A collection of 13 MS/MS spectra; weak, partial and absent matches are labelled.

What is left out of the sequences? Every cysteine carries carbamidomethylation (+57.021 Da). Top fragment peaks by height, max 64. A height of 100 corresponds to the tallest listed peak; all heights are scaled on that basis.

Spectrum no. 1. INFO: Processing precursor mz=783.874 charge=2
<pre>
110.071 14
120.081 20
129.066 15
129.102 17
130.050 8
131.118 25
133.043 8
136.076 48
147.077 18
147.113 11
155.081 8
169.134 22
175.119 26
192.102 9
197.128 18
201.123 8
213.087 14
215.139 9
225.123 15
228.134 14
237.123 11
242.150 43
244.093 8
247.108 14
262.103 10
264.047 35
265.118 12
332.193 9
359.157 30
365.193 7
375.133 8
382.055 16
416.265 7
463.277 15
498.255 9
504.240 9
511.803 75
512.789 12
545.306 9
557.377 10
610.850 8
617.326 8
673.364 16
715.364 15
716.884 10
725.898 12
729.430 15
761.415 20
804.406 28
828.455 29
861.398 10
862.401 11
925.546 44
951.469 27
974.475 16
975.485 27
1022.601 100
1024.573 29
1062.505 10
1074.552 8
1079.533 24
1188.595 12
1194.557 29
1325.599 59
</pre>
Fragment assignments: {"175.12": "y1 +R", "416.27": "y3 +LQ", "545.31": "y4 +Q[+0.9840]", "673.36": "y5 +Q", "804.41": "y6 +M", "951.47": "y7 +F", "1079.53": "y8 +Q", "1194.56": "y9 +D", "1325.60": "y10 +M", "242.15": "b2 +IQ", "1062.51": "y8-NH3", "225.12": "b2-NH3", "375.13": "int QMD", "120.08": "immonium F"}
Plausible peptides:
#1 IQMDQFMQQ[+0.9840]LQR, 85%
#2 IQMDQFMQQLQ[+0.9840]R, 10%

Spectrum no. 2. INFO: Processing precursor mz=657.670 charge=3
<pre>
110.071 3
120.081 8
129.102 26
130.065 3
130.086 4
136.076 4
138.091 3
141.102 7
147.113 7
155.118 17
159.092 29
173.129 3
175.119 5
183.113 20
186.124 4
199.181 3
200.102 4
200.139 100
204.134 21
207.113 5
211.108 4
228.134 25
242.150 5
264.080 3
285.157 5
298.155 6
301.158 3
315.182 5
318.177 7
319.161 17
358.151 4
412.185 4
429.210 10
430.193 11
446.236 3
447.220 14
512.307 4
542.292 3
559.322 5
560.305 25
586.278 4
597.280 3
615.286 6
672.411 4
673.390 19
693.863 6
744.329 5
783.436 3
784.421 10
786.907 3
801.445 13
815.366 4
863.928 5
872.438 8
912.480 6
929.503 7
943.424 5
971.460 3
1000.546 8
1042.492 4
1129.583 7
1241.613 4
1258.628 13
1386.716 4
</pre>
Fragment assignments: {"147.11": "y1 +K", "204.13": "y2 +G", "319.16": "y3 +N[+0.9840]", "447.22": "y4 +Q", "560.31": "y5 +L", "673.39": "y6 +L", "801.45": "y7 +Q", "929.50": "y8 +Q", "1000.55": "y9 +A", "1129.58": "y10 +E", "1258.63": "y11 +E", "1386.72": "y12 +K", "693.86": "y12++", "786.91": "y13++ +W", "872.44": "y15++ +GN", "228.13": "b2 +NL", "285.16": "b3 +G", "971.46": "b8", "1042.49": "b9 +A", "129.10": "y1-H2O", "130.09": "y1-NH3", "186.12": "y2-H2O", "429.21": "y4-H2O", "430.19": "y4-NH3", "784.42": "y7-NH3", "912.48": "y8-NH3", "1241.61": "y11-NH3", "863.93": "y15-NH3++", "211.11": "b2-NH3", "200.14": "a2", "200.10": "int AQ", "242.15": "int QL", "315.18": "int WK", "358.15": "int GNW", "159.09": "immonium W"}
Plausible peptides:
#1 NLGNWKEEAQQLLQN[+0.9840]GK, 98%

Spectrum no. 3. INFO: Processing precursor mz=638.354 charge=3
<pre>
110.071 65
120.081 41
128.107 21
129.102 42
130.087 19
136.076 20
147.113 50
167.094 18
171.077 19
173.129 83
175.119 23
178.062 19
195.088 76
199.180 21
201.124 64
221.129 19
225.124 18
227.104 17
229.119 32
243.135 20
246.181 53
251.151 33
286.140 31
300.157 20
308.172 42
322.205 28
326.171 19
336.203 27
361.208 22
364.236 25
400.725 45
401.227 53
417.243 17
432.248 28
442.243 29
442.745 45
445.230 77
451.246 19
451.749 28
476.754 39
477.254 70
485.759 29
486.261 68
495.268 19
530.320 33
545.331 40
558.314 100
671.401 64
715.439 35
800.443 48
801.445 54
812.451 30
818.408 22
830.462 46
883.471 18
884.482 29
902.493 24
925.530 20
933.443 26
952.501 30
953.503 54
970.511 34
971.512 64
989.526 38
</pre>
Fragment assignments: {"147.11": "y1 +K", "246.18": "y2 +V", "361.21": "y3 +D", "432.25": "y4 +A", "545.33": "y5 +L", "715.44": "y7 +GI", "830.46": "y8 +D", "195.09": "b2 +GH", "308.17": "b3 +L", "445.23": "b4 +H", "558.31": "b5 +L", "671.40": "b6 +L", "336.20": "b6++", "800.44": "b7 +E", "400.73": "b7++", "883.47": "b8 +T[-18.0106]", "442.24": "b8++", "970.51": "b9 +S", "485.76": "b9++", "129.10": "y1-H2O", "130.09": "y1-NH3", "812.45": "y8-H2O", "925.53": "y9-H2O", "952.50": "b9-H2O", "476.75": "b9-H2O++", "167.09": "a2", "530.32": "a5", "171.08": "int T[-18.0106]S", "173.13": "int SI-CO", "201.12": "int SI", "225.12": "int LE-H2O", "229.12": "int ID", "243.14": "int LE", "251.15": "int HL", "286.14": "int IDG", "300.16": "int LAD", "326.17": "int LET[-18.0106]", "364.24": "int LHL", "110.07": "immonium H"}
Plausible peptides:
#1 GHLHLLET[-18.0106]SIDGILADVK, 60%
#2 GHLHLLETS[-18.0106]IDGILADVK, 30%

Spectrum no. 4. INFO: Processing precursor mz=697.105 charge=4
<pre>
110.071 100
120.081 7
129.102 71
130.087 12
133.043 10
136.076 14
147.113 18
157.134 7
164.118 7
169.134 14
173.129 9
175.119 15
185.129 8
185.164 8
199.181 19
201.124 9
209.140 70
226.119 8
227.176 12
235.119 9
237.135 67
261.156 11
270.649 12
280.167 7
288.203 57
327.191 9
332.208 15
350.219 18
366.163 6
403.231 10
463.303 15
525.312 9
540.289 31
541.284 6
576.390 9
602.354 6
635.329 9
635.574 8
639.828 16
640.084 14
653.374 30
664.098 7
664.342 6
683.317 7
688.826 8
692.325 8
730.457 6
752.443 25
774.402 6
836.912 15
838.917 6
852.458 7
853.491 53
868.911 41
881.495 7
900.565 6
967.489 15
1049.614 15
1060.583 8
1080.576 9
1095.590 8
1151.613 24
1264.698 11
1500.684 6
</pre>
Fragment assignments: {"147.11": "y1 +K", "261.16": "y2 +N", "602.35": "y5 +LEV", "730.46": "y6 +K", "900.57": "y8 +GL", "1060.58": "y9 +C", "774.40": "y14++", "838.92": "y15++ +E", "366.16": "b3 +MPH", "129.10": "y1-H2O", "130.09": "y1-NH3", "688.83": "b12-H2O++", "110.07": "immonium H", "133.04": "immonium C(cam)", "136.08": "immonium Y"}
Plausible peptides:
#1 MPHVQYIHTEASESLCGLKLEVNK selected as M+2, 90%

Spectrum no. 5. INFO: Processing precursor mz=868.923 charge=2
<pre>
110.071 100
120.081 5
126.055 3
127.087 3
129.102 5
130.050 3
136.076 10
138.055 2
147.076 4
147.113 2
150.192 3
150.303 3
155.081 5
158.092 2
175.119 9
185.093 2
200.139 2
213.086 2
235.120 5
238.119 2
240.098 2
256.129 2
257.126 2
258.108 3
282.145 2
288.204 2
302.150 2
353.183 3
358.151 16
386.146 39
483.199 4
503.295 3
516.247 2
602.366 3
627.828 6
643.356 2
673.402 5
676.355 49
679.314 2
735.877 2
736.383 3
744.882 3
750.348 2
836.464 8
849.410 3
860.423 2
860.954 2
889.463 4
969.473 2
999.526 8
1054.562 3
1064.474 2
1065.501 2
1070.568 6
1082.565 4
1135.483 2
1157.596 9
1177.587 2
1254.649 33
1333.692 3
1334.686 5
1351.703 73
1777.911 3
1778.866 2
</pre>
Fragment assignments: {"175.12": "y1 +R", "288.20": "y2 +L", "503.30": "y4 +SQ", "602.37": "y5 +V", "673.40": "y6 +A", "836.46": "y7 +Y", "999.53": "y8 +Y", "1070.57": "y9 +A", "1157.60": "y10 +S", "1254.65": "y11 +P", "627.83": "y11++", "1351.70": "y12 +P", "676.36": "y12++", "744.88": "y13++ +H", "386.15": "b3 +[+27.9949]-GYH", "483.20": "b4 +P", "1135.48": "b10", "158.09": "y1-NH3", "1333.69": "y12-H2O", "1334.69": "y12-NH3", "735.88": "y13-H2O++", "358.15": "a3", "185.09": "int PS", "235.12": "int HP", "238.12": "int PSA-H2O", "256.13": "int PSA", "282.15": "int PPS", "353.18": "int PPSA", "516.25": "int PPSAY", "679.31": "int PPSAYY", "110.07": "immonium H", "136.08": "immonium Y", "736.38": "y13-H2O++ iso1"}
Plausible peptides:
#1 [+27.9949]-GYHPPSAYYAVSQLR, 85%

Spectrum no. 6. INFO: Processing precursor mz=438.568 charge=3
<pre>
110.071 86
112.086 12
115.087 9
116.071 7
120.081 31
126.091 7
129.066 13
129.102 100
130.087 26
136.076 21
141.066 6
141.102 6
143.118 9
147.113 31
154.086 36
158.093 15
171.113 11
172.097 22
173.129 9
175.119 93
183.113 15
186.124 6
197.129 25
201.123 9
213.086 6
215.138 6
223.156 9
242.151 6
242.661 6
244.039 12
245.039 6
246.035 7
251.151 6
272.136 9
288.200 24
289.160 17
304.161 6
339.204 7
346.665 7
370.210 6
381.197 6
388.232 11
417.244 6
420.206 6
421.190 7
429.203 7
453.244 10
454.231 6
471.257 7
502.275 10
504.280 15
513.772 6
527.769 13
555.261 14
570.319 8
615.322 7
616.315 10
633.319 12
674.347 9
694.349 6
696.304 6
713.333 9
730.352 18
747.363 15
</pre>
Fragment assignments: {"175.12": "y1 +R", "289.16": "y2 +N", "388.23": "y3 +V", "502.28": "y4 +N", "616.32": "y5 +N", "730.35": "y6 +N", "171.11": "b1 +[+42.0106]-K", "242.15": "b2 +A", "370.21": "b3 +Q", "471.26": "b4 +T", "158.09": "y1-NH3", "272.14": "y2-NH3", "713.33": "y6-NH3", "527.77": "y9-H2O++", "453.24": "b4-H2O", "454.23": "b4-NH3", "143.12": "a1", "112.09": "immonium R-NH3"}
Plausible peptides:
#1 [+42.0106]-KAQTLNNNVNR, 85%

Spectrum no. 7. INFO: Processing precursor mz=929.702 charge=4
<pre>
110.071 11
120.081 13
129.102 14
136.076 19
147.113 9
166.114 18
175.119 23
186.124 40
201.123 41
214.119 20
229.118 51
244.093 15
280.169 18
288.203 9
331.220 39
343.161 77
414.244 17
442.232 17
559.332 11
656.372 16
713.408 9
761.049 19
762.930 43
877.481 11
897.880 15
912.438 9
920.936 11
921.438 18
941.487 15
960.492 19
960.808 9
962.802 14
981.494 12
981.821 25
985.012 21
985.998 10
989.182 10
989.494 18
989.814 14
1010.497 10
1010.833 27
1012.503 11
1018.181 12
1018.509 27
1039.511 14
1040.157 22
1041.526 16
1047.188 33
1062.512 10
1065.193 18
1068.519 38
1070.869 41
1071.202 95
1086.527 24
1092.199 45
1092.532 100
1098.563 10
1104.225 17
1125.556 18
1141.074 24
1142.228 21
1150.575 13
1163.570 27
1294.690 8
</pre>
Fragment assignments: {"175.12": "y1 +R", "331.22": "y2 +R", "166.11": "y2++", "559.33": "y4 +LD", "280.17": "y4++", "656.37": "y11++", "762.93": "y13++ +VN", "941.49": "y16++ +QND", "985.01": "y17++ +S", "981.49": "y24+++", "1010.50": "y25+++ +S", "1039.51": "y26+++ +S", "1068.52": "y27+++ +S", "1092.20": "y28+++ +A", "229.12": "b2 +VE", "343.16": "b3 +N", "442.23": "b4 +V", "1141.07": "y19-H2O++", "201.12": "a2", "981.82": "y24+++ iso1", "1010.83": "y25+++ iso1", "1092.53": "y28+++ iso1"}
Plausible peptides:
#1 VENVASSSGPM[+15.9949]RWW[+15.9949]QSQNDVNPVSLQLDLDRR, 10%
#2 VENVASSSGPM[+15.9949]RW[+15.9949]WQSQNDVNPVSLQLDLDRR, 10%
#3 VENVASSSGPMRW[+15.9949]W[+15.9949]QSQNDVNPVSLQLDLDRR, 5%

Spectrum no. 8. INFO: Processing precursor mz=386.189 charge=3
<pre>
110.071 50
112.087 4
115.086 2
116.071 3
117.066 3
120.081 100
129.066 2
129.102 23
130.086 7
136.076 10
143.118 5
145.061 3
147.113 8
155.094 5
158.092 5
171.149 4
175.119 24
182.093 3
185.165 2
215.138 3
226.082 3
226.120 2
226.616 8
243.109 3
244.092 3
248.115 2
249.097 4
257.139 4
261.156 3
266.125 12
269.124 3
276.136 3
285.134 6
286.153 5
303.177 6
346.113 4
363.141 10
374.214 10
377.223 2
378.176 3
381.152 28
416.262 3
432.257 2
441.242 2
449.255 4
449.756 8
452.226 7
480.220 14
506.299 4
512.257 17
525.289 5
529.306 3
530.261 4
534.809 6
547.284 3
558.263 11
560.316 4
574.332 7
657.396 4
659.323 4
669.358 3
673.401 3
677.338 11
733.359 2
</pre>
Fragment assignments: {"175.12": "y1 +R", "303.18": "y2 +Q", "374.21": "y3 +A", "677.34": "y6 +FS[-18.0106]S", "266.13": "b2 +HQ", "381.15": "b3 +D", "480.22": "b4 +V", "158.09": "y1-NH3", "286.15": "y2-NH3", "512.26": "y5-H2O", "659.32": "y6-H2O", "248.12": "b2-H2O", "249.10": "b2-NH3", "363.14": "b3-H2O", "452.23": "a4", "244.09": "int QD", "110.07": "immonium H", "112.09": "immonium R-NH3", "120.08": "immonium F"}
Plausible peptides:
#1 HQDVFS[-18.0106]SAQR, 45%
#2 HQDVFSS[-18.0106]AQR, 45%

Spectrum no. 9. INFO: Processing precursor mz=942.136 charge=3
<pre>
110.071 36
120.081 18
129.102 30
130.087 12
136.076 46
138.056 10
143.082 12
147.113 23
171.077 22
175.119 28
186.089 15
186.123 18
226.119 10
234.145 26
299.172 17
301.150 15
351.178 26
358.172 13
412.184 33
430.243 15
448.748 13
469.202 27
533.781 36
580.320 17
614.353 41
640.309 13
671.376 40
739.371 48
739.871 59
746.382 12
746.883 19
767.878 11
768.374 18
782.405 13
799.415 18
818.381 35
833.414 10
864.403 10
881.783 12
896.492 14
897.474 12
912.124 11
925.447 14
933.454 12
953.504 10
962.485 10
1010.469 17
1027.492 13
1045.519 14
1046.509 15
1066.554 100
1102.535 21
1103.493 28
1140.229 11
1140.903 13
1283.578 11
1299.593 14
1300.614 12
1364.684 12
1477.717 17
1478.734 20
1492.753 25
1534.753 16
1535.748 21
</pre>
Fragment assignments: {"147.11": "y1 +K", "234.15": "y2 +S", "614.35": "y6", "671.38": "y7 +G", "896.49": "y9 +PQ", "448.75": "y9++", "953.50": "y10 +G", "1066.55": "y11 +P[+15.9949]", "533.78": "y11++", "1364.68": "y14 +P[+15.9949]GQ", "1477.72": "y15 +P[+15.9949]", "739.37": "y15++", "1534.75": "y16 +G", "767.88": "y16++", "186.09": "b2 +QG", "299.17": "b3 +L", "799.42": "b8", "962.49": "b9 +Y", "129.10": "y1-H2O", "130.09": "y1-NH3", "782.41": "y8-NH3", "580.32": "b6-NH3", "1045.52": "b10-H2O", "1046.51": "b10-NH3", "143.08": "int GP[+15.9949]-CO", "171.08": "int GP[+15.9949]", "226.12": "int PQ", "412.18": "int QGP[+15.9949]P[+15.9949]", "469.20": "int P[+15.9949]GQP[+15.9949]G", "136.08": "immonium Y", "739.87": "y15++ iso1", "768.37": "y16++ iso1", "1535.75": "y16 iso1"}
Plausible peptides:
#1 QGLLQGMAYTVQGP[+15.9949]P[+15.9949]GQP[+15.9949]GPQGPP[+15.9949]GISK, 70%

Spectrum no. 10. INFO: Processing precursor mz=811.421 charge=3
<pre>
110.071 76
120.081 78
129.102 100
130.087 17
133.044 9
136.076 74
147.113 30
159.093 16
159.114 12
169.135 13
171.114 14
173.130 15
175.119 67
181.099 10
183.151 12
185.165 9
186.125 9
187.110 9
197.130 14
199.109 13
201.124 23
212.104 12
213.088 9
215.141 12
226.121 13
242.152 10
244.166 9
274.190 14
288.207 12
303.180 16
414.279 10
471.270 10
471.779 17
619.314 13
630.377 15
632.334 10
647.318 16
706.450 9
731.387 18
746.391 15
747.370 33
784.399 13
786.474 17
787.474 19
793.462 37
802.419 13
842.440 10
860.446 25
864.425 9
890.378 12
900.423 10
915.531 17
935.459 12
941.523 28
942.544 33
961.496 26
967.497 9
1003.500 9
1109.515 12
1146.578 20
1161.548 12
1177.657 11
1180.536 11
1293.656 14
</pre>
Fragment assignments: {"175.12": "y1 +R", "619.31": "y5", "747.37": "y6 +Q", "860.45": "y7 +I", "961.50": "y8 +T", "1146.58": "y10 +GQ", "1293.66": "y11 +F", "647.32": "y11++", "197.13": "b2 +VP", "731.39": "b7", "941.52": "b9 +PI", "471.27": "b9++", "842.44": "y7-H2O", "169.14": "a2", "110.07": "immonium H", "120.08": "immonium F"}
Plausible peptides:
#1 VPTQPHAPIPTFGQTIQT[+27.9949]TVDR, 20%
#2 VPTQPHAPIPTFGQTIQTT[+27.9949]VDR, 20%

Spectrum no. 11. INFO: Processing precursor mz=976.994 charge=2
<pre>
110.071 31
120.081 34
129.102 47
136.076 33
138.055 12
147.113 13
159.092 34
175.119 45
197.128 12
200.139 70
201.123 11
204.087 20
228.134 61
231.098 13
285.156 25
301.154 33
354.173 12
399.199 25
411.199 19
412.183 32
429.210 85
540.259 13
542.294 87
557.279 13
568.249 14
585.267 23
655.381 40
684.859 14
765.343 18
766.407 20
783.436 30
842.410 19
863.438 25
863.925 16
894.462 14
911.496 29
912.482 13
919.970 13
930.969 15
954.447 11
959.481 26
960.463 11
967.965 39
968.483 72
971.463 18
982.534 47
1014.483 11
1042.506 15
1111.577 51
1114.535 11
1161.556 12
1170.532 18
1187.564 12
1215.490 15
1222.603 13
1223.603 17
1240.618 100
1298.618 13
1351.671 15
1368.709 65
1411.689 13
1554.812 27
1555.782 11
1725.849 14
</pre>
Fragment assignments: {"147.11": "y1 +K", "301.15": "y3 +N[-17.0265]G", "429.21": "y4 +Q", "542.29": "y5 +L", "655.38": "y6 +L", "783.44": "y7 +Q", "911.50": "y8 +Q", "982.53": "y9 +A", "1111.58": "y10 +E", "1240.62": "y11 +E", "1368.71": "y12 +K", "684.86": "y12++", "1554.81": "y13 +W", "1725.85": "y15 +GN", "863.44": "y15++", "919.97": "y16++ +L", "228.13": "b2 +NL", "285.16": "b3 +G", "399.20": "b4 +N", "585.27": "b5 +W", "842.41": "b7 +KE", "971.46": "b8 +E", "1042.51": "b9 +A", "1170.53": "b10 +Q", "1298.62": "b11 +Q", "1411.69": "b12 +L", "129.10": "y1-H2O", "411.20": "y4-H2O", "412.18": "y4-NH3", "766.41": "y7-NH3", "894.46": "y8-NH3", "1222.60": "y11-H2O", "1223.60": "y11-NH3", "1351.67": "y12-NH3", "568.25": "b5-NH3", "954.45": "b8-NH3", "200.14": "a2", "557.28": "a5", "968.48": "p-NH3++", "159.09": "immonium W"}
Plausible peptides:
#1 NLGNWKEEAQQLLQN[-17.0265]GK, 70%

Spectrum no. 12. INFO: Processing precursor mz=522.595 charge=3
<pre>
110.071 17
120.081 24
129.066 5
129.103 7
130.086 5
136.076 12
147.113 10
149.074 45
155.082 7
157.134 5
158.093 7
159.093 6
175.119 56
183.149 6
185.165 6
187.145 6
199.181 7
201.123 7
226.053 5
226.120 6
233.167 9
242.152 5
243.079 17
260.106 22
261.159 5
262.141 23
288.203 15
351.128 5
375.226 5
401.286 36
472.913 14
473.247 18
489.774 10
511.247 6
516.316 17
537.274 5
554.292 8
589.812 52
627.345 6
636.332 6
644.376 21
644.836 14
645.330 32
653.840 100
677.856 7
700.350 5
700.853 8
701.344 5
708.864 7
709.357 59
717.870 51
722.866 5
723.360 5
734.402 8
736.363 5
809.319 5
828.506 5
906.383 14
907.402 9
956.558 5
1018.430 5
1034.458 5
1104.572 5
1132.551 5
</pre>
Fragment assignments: {"175.12": "y1 +R", "288.20": "y2 +L", "401.29": "y3 +I", "516.32": "y4 +D", "644.38": "y5 +Q", "828.51": "y7 +AL", "956.56": "y8 +Q", "554.29": "y9++ +E[+21.9819]", "589.81": "y10++ +A", "653.84": "y11++ +Q", "717.87": "y12++ +Q", "260.11": "b2 +MQ", "809.32": "b7", "158.09": "y1-NH3", "627.35": "y5-NH3", "644.84": "y11-H2O++", "645.33": "y11-NH3++", "708.86": "y12-H2O++", "709.36": "y12-NH3++", "243.08": "b2-NH3", "242.15": "int LQ", "351.13": "int QAE[+21.9819]"}
Plausible peptides:
#1 MQQAEQALQDILR + a sodium ion in place of a proton (+21.982 Da) (site open), 90%

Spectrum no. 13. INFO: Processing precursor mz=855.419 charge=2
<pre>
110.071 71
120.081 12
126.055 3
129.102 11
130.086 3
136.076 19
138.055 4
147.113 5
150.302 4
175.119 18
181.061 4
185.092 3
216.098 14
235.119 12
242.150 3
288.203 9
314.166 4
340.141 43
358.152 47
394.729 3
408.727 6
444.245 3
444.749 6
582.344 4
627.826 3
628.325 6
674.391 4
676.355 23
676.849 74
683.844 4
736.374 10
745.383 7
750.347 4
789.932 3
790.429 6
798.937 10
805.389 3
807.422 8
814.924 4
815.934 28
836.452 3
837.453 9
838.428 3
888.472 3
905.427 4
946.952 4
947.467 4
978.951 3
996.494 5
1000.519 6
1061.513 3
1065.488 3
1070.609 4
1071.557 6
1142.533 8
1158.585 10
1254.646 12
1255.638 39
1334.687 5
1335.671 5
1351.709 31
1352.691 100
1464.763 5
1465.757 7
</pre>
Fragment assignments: {"175.12": "y1 +R", "288.20": "y2 +L", "674.39": "y6", "837.45": "y7 +Y", "1000.52": "y8 +Y", "1071.56": "y9 +A", "1158.59": "y10 +S", "1255.64": "y11 +P", "628.33": "y11++", "1352.69": "y12 +P", "676.85": "y12++", "745.38": "y13++ +H", "358.15": "b3 +GYH", "1334.69": "y12-H2O", "1335.67": "y12-NH3", "736.37": "y13-H2O++", "340.14": "b3-H2O", "185.09": "int PS", "235.12": "int HP", "110.07": "immonium H", "136.08": "immonium Y"}
Plausible peptides:
#1 GYHPPSAYYAVSQ[+0.9840]LR, 95%

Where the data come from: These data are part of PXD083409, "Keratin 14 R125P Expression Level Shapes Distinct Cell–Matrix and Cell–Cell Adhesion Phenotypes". Taxon: Homo sapiens. Sample details: material: integrin adhesion complexes from keratinocytes; time: 72 h culture; extract: DTBP-crosslinked integrin adhesion complex isolation, in-gel trypsin digestion. Digestion: trypsin. MS used: Q Exactive HF.